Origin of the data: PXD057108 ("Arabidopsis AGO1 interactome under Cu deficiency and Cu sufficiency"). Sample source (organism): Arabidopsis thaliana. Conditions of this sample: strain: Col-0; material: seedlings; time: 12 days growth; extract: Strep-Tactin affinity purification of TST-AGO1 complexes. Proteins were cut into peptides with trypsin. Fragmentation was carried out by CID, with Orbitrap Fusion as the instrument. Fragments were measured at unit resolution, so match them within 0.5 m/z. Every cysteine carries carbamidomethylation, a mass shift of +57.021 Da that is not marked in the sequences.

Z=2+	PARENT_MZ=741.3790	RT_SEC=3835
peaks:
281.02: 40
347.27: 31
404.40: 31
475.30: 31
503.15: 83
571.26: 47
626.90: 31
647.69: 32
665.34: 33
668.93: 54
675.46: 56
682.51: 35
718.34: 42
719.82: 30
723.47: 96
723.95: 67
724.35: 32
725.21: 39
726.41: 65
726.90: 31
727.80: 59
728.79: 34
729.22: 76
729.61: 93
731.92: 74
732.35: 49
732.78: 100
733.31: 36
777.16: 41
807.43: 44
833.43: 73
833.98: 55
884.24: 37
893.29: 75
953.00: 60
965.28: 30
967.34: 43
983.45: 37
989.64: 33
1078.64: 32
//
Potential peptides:
#1 [Acetyl]-TTVSSAFATVAEGAK (fairly confident)
Modifications: acetylation on the N-terminus | Chemical formula: C64H104N16O24 | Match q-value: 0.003 | Observed mass: 1480.743 Da
Ion assignments: 404.40 y4; 475.30 y5; 571.26 b6-18; 675.46 y7; 732.78 p-18^2; 807.43 b8; 893.29 y9; 1078.64 b11